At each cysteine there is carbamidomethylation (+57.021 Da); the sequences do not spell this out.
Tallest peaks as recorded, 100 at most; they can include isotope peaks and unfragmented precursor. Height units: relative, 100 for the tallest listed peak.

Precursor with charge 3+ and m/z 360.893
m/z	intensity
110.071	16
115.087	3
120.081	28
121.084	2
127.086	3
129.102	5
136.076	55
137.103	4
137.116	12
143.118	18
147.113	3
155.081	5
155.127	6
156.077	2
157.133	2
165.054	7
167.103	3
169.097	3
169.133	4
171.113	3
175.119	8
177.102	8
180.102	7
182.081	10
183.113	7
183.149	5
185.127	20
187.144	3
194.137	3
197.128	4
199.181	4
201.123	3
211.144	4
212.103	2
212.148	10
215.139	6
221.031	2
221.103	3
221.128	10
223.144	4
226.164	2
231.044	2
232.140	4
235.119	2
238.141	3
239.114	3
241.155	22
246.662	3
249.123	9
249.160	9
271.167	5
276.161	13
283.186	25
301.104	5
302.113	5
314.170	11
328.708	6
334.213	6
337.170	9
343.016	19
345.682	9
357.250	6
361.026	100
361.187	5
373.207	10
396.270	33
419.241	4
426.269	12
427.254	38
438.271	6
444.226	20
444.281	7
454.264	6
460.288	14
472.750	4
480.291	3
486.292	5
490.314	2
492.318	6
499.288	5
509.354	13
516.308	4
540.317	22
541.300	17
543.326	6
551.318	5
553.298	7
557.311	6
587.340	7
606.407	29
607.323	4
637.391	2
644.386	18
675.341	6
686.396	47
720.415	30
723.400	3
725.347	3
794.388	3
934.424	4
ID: K(+8)HIGPLLER(+10)
Estimated confidence: possible, 55%
Runners-up: something unlisted - possible, 45%
Precursor neutral mass: 1079.657 Da
Peaks accounted for: y1 +R(+10) 185.127 | y2 +E 314.170 | y3 +L 427.254 | y5 +PL 637.391 | y6^3+ +G 232.140 | b4 444.281 | b4-18 426.269 | Imm-H 110.071

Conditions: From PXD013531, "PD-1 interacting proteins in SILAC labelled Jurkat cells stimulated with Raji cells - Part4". Derived from Homo sapiens. The sample: strain: Jurkat T cells with heavy-labelled Raji B cells; material: PD-1-OST affinity-purified complexes from cell lysate; extract: Strep-Tactin affinity purification. For digestion, trypsin was used. The measurements were made on Orbitrap Fusion Lumos. Fragment m/z values are singly charged equivalents where a charge could be assigned, and as recorded otherwise.